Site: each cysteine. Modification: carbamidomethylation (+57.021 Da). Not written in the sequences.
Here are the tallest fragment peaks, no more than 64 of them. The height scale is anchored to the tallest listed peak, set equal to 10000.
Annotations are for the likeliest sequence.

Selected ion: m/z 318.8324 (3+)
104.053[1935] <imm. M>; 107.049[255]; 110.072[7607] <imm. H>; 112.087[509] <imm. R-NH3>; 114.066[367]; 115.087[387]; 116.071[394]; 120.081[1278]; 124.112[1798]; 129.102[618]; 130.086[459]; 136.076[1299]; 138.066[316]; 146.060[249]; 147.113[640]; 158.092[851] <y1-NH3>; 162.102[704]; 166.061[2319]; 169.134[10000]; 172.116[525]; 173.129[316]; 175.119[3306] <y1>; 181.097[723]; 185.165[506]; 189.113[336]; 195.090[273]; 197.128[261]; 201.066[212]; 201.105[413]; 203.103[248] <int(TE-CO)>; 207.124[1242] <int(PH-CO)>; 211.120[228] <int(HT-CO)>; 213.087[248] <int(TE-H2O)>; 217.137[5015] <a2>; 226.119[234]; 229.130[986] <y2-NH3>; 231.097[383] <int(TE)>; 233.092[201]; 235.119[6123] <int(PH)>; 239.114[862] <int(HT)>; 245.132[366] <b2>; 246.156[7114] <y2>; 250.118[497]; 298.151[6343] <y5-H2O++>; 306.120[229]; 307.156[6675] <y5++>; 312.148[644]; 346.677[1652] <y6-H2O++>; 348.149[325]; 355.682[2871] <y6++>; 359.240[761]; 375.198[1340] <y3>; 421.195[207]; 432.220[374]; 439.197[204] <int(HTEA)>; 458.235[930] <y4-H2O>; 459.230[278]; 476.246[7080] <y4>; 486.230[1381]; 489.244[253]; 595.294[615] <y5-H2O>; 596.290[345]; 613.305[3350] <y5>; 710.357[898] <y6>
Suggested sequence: IMPHTEAR (99%)
Modifications: none; Theoretical neutral mass: 953.4753 Da; Precursor error: +0.1 ppm; Bonds covered: 6 of 7; From protein: Medium-chain acyl-CoA ligase ACSF2, mitochondrial (ACSF2, Q96CM8); Neutral mass: 953.475 Da; Stretches of unproven order: I1-M2

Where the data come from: Organism(s): Homo sapiens. Experimental condition: material: colorectal tissue, microdissected cells (FFPE); clinical group: adenoma. Protein cleavage by trypsin. Note that fragmentation was by HCD.